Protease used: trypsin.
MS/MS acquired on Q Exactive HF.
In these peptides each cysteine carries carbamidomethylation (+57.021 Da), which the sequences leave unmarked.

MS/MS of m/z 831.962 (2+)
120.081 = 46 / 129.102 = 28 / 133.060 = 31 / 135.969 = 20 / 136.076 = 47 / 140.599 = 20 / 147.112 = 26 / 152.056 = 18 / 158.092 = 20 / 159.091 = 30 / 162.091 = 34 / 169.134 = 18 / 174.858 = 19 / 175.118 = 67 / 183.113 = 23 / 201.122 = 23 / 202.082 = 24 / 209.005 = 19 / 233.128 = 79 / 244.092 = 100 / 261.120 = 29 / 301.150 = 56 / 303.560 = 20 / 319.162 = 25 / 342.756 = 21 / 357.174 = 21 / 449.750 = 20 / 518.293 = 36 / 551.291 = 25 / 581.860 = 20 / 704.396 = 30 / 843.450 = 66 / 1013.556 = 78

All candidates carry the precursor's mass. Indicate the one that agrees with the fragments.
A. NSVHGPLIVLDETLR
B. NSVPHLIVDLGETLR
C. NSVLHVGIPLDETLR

C fits best. In terms of matched b and y ions, the counts are 4 for A, 4 for B and 7 for C.

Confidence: 99%
Annotation: 1013.556 [y9], 175.118 [y1], 843.450 [y7], 301.150 [b3], 518.293 [y4], 551.291 [b5], 202.082 [b2], 158.092 [y1-NH3]